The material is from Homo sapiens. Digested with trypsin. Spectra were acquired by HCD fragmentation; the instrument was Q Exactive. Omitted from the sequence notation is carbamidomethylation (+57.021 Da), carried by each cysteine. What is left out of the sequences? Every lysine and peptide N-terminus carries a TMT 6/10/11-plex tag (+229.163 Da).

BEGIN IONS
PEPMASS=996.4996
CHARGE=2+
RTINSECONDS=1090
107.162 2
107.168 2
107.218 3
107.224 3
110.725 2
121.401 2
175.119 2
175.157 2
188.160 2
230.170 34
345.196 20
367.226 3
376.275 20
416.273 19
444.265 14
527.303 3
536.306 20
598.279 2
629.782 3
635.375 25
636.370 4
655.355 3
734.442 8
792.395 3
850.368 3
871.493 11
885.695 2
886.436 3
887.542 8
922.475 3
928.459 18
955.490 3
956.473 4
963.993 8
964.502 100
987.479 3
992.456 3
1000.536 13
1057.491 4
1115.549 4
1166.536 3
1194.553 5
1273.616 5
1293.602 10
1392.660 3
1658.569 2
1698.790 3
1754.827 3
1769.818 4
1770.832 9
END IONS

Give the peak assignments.
- whole tag, 230.170
- b1, 345.196
- y1, 376.275
- a2, 416.273
- b2, 444.265
- b3-CH4SO, 527.303
- y2, 536.306
- b9²⁺, 629.782
- y3, 635.375
- y4, 734.442
- y5, 871.493
- b7-CH4SO, 928.459
- p-CH4SO²⁺, 964.502
- b7, 992.456
- y6, 1000.536
- b9-CH4SO, 1194.553

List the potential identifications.
DVM(+15.99)QGTDEHVVCK, 99%

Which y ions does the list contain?
y1, y2, y3, y4, y5 and y6.